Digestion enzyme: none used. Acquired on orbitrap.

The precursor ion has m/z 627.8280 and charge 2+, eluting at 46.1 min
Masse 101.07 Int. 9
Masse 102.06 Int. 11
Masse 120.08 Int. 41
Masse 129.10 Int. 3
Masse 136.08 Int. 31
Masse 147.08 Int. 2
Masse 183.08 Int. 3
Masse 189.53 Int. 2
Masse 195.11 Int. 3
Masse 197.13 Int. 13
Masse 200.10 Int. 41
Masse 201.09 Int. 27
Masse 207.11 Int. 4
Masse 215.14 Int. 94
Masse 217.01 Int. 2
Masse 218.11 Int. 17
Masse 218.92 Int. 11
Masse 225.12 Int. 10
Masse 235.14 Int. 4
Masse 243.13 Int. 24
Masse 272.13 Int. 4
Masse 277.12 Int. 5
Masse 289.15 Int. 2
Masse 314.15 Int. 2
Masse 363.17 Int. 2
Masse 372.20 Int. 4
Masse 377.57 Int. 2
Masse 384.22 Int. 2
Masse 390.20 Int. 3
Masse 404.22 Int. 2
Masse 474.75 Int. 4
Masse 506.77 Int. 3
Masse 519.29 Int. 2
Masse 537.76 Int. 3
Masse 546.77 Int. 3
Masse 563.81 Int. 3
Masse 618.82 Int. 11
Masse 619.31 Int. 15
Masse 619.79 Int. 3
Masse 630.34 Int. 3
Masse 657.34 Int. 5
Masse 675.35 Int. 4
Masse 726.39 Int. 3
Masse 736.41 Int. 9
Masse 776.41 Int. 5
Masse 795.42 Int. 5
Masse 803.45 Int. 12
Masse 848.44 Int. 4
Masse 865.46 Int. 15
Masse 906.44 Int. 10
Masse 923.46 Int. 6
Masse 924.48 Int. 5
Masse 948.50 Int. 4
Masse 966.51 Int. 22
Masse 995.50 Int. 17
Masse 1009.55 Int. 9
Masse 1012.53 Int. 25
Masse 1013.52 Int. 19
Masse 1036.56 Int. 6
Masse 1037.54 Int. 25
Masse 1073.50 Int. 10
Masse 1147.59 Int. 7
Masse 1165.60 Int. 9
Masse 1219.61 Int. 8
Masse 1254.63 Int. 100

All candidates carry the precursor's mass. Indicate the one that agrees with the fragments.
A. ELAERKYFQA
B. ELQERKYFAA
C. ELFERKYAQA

Chosen: C (ELFERKYAQA). Matched b and y ion counts: 6 for A, 4 for B and 13 for C.

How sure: very strong, 99%
Fragment assignments:
mz,ion
101.07,Q immonium
102.06,a1
120.08,F immonium
136.08,Y immonium
200.10,y2-H2O
201.09,y2-NH3
215.14,a2
218.11,y2
225.12,b2-H2O
243.13,b2
272.13,y3-NH3
277.12,FE internal
289.15,y3
363.17,YAQ internal
372.20,b3-H2O
390.20,b3
474.75,b7-H2O(2+)
506.77,y8(2+)
618.82,precursor-H2O(2+)
619.31,precursor-NH3(2+)
657.34,b5-H2O
675.35,b5
736.41,y6
803.45,b6
848.44,y7-NH3
865.46,y7
948.50,b7-H2O
966.51,b7
995.50,y8-NH3
1009.55,a8
1012.53,y8
1037.54,b8
1147.59,b9-H2O
1165.60,b9